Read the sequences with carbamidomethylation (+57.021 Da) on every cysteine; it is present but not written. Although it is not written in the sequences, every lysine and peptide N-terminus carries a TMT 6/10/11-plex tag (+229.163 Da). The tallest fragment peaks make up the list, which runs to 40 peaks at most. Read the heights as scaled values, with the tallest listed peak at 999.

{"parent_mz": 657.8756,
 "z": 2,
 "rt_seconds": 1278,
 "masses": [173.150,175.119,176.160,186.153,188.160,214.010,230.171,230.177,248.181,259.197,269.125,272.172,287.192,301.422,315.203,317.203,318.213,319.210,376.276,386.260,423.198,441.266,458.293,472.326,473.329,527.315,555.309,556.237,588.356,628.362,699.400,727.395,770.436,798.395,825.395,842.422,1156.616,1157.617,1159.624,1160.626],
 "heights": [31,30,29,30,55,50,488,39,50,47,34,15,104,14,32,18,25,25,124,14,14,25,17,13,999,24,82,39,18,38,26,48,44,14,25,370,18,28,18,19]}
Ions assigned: 376.276 y1 +K | 473.329 y2 +P | 588.356 y3 +D | 287.192 b1 +G | 441.266 b3 +PG | 555.309 b4 +N | 727.395 b6 +TA | 842.422 b7 +D | 825.395 b7-NH3 | 259.197 a1 | 527.315 a4 | 699.400 a6 | 269.125 int(PGN) | 556.237 int(PGNTAD) | 230.171 cleaved tag
Possible identities:
  GPGNTADPK (high, 99%)
Elemental formula: C51[13C]8H97N13[15N]2O18
Mass error: +1.6 ppm
Share of listed intensity explained: 78%
Source protein: Serine/threonine-protein phosphatase 4 regulatory subunit 4 (Ppp4r4, Q8C0Y0)
Protein's organism: Mus musculus
Neutral mass: 1313.737 Da
Order not fixed by the main ion series: P2-G3, T5-A6

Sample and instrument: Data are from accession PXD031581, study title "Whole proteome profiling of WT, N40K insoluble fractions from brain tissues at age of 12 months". Sample species: Mus musculus. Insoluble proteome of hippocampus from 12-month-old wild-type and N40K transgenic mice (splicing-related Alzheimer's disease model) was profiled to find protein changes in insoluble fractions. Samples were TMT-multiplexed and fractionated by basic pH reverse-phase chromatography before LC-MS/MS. Conditions of this sample: run type: fraction series; material: hippocampus; time: 12 months of age; extract: RIPA-insoluble fraction (8 M urea, 2% SDS); tmt mix: wild type and N40K transgenic; fraction: 34. Enzymatic digestion was performed using trypsin. The instrument in this experiment was Q Exactive HF; ions were fragmented by HCD.